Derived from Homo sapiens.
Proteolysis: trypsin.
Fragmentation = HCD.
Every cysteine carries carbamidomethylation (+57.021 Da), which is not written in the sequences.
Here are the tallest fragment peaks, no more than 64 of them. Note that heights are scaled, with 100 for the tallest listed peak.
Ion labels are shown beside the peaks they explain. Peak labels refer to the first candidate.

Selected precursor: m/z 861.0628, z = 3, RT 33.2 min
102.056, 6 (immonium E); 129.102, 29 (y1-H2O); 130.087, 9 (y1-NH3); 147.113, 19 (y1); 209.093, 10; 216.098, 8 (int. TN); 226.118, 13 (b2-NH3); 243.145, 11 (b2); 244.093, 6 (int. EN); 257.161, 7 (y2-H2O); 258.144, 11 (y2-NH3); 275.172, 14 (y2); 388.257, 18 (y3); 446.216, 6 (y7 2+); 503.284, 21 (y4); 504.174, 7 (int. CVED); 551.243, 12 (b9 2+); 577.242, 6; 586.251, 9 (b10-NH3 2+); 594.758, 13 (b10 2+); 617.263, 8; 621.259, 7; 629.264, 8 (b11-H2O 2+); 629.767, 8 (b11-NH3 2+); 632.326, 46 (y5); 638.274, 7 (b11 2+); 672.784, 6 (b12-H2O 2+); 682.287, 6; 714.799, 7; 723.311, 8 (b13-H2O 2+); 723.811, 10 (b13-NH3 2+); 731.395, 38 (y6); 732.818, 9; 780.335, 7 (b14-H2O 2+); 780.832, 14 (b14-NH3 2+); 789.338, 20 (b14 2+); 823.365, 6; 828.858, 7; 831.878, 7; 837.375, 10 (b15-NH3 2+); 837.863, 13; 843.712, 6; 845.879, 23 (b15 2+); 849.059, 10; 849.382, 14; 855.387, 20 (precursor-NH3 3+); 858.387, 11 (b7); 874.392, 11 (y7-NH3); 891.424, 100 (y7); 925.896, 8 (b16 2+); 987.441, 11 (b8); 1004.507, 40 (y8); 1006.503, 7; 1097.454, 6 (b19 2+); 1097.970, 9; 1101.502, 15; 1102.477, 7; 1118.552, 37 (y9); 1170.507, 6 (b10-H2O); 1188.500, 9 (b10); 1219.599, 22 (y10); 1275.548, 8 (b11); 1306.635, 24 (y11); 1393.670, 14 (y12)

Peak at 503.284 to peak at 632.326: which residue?
Difference 129.042, in line with glutamate (E) (residue mass 129.043).

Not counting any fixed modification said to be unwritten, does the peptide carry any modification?
No reportable modification.

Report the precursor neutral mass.
A neutral mass of 2580.167 Da follows from (m/z − 1.00728) × 3.

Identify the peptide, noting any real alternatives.
1) NKKENEDENSSSTNLCVEDLQK (very strong)

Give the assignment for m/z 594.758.
m/z 594.758 is due to b10 2+, that is, the first 10 residues (NKKENEDENS), charge 2+.